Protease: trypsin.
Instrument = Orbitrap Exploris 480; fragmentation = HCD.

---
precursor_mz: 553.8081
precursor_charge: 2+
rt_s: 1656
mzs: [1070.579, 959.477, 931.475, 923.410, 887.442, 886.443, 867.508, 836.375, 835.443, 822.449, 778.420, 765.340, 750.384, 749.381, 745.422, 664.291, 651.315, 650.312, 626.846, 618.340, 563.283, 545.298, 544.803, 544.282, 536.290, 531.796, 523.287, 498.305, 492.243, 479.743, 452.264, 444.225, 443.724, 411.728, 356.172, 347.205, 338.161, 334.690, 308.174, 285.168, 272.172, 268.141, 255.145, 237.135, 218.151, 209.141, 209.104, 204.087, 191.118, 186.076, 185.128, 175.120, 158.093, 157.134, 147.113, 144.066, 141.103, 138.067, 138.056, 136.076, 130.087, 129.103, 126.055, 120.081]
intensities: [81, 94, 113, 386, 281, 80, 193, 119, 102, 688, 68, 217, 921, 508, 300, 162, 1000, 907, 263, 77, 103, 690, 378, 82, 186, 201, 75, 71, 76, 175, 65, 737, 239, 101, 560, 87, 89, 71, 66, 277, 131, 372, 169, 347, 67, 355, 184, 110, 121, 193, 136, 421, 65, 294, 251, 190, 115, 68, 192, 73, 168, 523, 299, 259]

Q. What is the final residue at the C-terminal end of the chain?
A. Arginine [R].

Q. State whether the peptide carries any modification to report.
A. No, none.

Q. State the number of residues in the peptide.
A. Residue count: 10.

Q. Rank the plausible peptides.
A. QRPGPPTTPR
ID confidence: near certain

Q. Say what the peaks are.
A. {"y1-NH3": 158.093, "y1": 175.120, "y2-NH3": 255.145, "b2-NH3": 268.141, "y2": 272.172, "b2": 285.168, "b6-H2O²⁺": 308.174, "y6²⁺": 334.690, "y8²⁺": 411.728, "b5": 536.290, "parent-H2O²⁺": 544.803, "parent-NH3²⁺": 545.298, "y8": 822.449, "b8": 835.443}
Probable second peptide in the scan: FAHVSSEATR, 2+, precursor 552.77. Ions: y3 347.205, b3 356.172, y5 563.283, y6 650.312, y7 749.381, y8 886.443